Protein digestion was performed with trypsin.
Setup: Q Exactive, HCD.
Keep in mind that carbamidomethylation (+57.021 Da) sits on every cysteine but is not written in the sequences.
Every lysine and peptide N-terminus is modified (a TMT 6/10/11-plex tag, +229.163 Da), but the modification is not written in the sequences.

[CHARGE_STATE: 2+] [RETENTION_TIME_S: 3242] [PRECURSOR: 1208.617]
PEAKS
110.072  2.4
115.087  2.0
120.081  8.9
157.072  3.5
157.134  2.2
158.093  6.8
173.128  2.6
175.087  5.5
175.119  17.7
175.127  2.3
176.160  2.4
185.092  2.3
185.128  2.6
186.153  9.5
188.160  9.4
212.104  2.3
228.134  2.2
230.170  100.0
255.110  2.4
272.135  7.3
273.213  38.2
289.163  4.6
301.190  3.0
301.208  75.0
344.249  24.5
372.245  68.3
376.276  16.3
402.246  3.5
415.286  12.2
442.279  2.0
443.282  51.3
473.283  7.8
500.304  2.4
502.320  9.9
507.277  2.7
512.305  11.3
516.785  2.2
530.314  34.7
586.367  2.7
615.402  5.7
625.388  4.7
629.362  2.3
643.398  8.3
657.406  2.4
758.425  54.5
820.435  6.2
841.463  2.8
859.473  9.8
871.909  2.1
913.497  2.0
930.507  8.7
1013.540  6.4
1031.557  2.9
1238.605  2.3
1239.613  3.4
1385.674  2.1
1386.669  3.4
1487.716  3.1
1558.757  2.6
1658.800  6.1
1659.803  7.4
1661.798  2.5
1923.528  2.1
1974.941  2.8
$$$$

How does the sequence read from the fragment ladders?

With a charge of 2+, the precursor at m/z 1208.617 amounts to 2415.219 Da as a neutral molecule.

The y series is read from the C-terminus and starts from water plus a proton (19.018):
y1 175.119: +156.101 = R
y2 289.163: +114.044 = N
y3 402.246: +113.083 = L/I
y4 473.283: +71.037 = A
y5 586.367: +113.084 = L/I
y6 657.406: +71.039 = A
y7 820.435: +163.029 = M(+31.99)
y? 1238.605: +418.170 = a gap (residues unknown)
y? 1385.674: +147.069 = F
y? 1658.800: +273.126 = a gap consistent with C(+57.02) + L/I, or S + W
Last y ion to whole peptide (MH+): 757.43 = a gap (residues unknown)

b ions read from the N-terminal end; the starting point is a proton (1.007):
b1 301.208: +300.201 = A with the terminal +229.16
b2 372.245: +71.037 = A
b3 443.282: +71.037 = A
b4 530.314: +87.032 = S
b5 643.398: +113.084 = L/I
b6 758.425: +115.027 = D
b7 859.473: +101.048 = T
b8 930.507: +71.034 = A
b9 1031.557: +101.050 = T

What the steps support is AAASLDTATF{418.170}M(+31.99)ALALNR; they leave the rest open. Mass does not tell L from I, so L stands for either.

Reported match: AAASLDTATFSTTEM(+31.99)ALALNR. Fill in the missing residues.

STTE weighs 418.170, for the gap of 418.170.
Calculated mass 2415.215 Da; observed 2415.219 Da.

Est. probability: 0.90
What each peak is:
120.081 → Imm-F
157.134 → internal-AL-CO
158.093 → y1-NH3
175.119 → y1
185.128 → internal-AL
228.134 → internal-LN
230.170 → whole tag
272.135 → y2-NH3
273.213 → a1
289.163 → y2
301.208 → b1
344.249 → a2
372.245 → b2
402.246 → y3
415.286 → a3
443.282 → b3
473.283 → y4
502.320 → a4
512.305 → b4-H2O
530.314 → b4
586.367 → y5
615.402 → a5
625.388 → b5-H2O
643.398 → b5
657.406 → y6
758.425 → b6
820.435 → y7
841.463 → b7-H2O
859.473 → b7
930.507 → b8
1013.540 → b9-H2O
1031.557 → b9
1238.605 → y11
1239.613 → y11 iso1
1385.674 → y12
1386.669 → y12 iso1
1658.800 → y15
1659.803 → y15 iso1